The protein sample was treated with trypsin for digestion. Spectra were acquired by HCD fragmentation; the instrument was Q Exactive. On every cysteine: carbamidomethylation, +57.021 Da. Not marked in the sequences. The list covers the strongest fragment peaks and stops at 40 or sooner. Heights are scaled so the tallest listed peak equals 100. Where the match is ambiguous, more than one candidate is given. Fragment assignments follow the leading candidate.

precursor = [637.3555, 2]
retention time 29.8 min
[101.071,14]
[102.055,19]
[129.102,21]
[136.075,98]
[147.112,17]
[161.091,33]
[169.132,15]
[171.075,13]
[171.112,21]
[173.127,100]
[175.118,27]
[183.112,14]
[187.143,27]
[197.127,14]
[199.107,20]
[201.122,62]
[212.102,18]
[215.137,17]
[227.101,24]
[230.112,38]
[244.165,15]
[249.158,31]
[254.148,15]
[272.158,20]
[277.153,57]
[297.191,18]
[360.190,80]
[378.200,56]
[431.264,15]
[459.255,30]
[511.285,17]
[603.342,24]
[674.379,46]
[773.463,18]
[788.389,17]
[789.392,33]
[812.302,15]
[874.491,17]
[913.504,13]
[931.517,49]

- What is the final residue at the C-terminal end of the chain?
  K, that is, lysine.

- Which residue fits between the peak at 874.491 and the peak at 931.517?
  Here the gap is 57.026, a match for glycine (G) with its residue mass of 57.021.

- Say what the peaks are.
  a2 101.071
y1-H2O 129.102
y1 147.112
b3-H2O 212.102
b3 230.112
int. GTL-H2O 254.148
int. GTL 272.158
y7 603.342
y8 674.379
y10 874.491
y11-H2O 913.504
y11 931.517

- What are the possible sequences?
  - AGTLGTVAGSAAGLK (prob. 99%)

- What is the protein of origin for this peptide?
  Multifunctional protein CAD (CAD, P27708), residues 1542 to 1556.

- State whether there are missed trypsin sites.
  Zero.

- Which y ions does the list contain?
  y1, y7, y8, y10 and y11.

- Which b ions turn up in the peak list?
  b3.